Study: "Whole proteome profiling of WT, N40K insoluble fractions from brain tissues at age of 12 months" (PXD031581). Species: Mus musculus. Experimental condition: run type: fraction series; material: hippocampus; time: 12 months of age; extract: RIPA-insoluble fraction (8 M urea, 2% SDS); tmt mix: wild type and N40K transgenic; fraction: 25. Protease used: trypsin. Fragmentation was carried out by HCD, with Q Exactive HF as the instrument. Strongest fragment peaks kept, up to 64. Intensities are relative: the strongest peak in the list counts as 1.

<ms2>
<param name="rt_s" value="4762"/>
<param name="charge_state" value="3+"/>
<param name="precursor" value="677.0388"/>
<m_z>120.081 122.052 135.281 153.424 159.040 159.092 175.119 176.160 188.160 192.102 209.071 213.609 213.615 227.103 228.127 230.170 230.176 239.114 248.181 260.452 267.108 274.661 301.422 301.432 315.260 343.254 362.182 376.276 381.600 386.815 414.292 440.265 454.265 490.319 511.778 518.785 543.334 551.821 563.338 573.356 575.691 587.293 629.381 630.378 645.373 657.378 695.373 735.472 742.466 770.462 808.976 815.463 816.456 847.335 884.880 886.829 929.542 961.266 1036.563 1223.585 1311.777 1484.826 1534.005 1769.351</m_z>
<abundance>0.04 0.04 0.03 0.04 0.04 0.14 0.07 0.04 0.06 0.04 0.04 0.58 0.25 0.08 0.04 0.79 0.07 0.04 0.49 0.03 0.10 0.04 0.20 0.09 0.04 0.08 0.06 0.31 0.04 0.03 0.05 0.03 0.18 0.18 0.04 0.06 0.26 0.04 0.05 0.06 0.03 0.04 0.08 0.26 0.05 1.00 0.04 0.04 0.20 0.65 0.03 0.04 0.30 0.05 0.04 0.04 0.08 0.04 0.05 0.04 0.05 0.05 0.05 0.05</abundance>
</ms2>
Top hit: (tmt)-LAENIHELWGM(ox)NK(tmt)
Conf.: confident
Mods: a TMT 6/10/11-plex tag on the N-terminus, oxidation on M11 and a TMT 6/10/11-plex tag on K13; Molecular formula: C85[13C]8H147N21[15N]2O25S; Theoretical neutral mass: 2028.0868 Da; Precursor error: +3.8 ppm; Matched intensity: 58%; Backbone bonds with an ion: 9 of 12; Precursor neutral mass: 2028.095 Da; Order taken from the database: L8-M11
Assigned peaks: 376.276 [y1]; 490.319 [y2]; 343.254 [b1]; 414.292 [b2]; 543.334 [b3]; 657.378 [b4]; 770.462 [b5]; 454.265 [b6++]; 1036.563 [b7]; 518.785 [b7++]; 573.356 [y3-CH4SO]; 630.378 [y4-CH4SO]; 816.456 [y5-CH4SO]; 929.542 [y6-CH4SO]; 315.260 [a1]; 629.381 [a4]; 742.466 [a5]; 159.092 [W immonium]; 230.170 [intact tag]